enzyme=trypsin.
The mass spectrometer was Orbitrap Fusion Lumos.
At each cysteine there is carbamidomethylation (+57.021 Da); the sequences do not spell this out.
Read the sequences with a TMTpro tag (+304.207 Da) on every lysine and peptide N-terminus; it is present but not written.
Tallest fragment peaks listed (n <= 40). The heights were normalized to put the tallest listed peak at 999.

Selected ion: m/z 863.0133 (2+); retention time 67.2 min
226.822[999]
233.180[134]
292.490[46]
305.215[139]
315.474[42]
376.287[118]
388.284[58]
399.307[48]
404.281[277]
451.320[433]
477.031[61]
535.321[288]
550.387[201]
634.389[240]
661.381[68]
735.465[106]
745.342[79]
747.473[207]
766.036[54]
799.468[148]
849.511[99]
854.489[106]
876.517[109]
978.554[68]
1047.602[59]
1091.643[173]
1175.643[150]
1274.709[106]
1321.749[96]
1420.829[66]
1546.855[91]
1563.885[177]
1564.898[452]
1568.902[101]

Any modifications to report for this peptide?
No reportable modification.

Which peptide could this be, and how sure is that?
* VMVLENGQVK, confident

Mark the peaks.
451.320: y1 | 535.321: b2 | 404.281: b1 | 634.389: b3 | 747.473: b4 | 550.387: y2 | 1091.643: y7 | 1175.643: b8 | 305.215: cleaved tag | 376.287: a1 | 876.517: b5 | 854.489: precursor-17^2 | 735.465: y4 | 1274.709: b9 | 849.511: y5 | 1321.749: y9 | 661.381: y9^2 | 978.554: y6